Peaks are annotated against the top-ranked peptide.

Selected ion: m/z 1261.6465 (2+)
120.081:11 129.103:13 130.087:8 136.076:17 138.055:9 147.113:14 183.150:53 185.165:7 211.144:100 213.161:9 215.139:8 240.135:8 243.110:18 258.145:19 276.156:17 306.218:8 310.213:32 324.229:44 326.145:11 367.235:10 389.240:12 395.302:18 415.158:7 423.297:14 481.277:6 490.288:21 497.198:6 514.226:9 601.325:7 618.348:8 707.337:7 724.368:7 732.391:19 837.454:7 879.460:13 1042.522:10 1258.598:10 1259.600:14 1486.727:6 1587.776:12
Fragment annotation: 147.113: y1 +K | 276.156: y2 +E | 389.240: y3 +I | 490.288: y4 +T | 618.348: y5 +Q | 732.391: y6 +N | 879.460: y7 +F | 1042.522: y8 +Y | 1258.598: y10 +SE | 211.144: b2 +LP | 324.229: b3 +L | 423.297: b4 +V | 837.454: b8 | 129.103: y1-H2O | 130.087: y1-NH3 | 258.145: y2-H2O | 601.325: y5-NH3 | 306.218: b3-H2O | 183.150: a2 | 395.302: a4 | 185.165: internal LV-CO | 213.161: internal LV | 215.139: internal TI | 243.110: internal NQ | 310.213: internal PLV | 367.235: internal PLVG | 415.158: internal GNNE | 481.277: internal PLVGN | 120.081: F immonium | 136.076: Y immonium | 1259.600: y10 isotope
Putative peptide: LPLVGNNEVTNLSEYFNQTIEK
Estimated confidence: high
Elemental formula: C112H176N28O38
Monoisotopic mass: 2521.2700 Da
Protein: Methyl-accepting chemotaxis protein (TDE_1009, Q73NZ1)
Location: 337-358
Order not shown by the fragments: L1-P2, G5-E8, V9-L12, S13-E14

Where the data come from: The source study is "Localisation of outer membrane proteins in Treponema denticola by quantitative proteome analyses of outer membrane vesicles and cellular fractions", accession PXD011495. Taxonomy: Treponema denticola ATCC 35405. The sample: strain: ATCC 35405. Digest: trypsin. How were the spectra acquired? On Q Exactive, using HCD.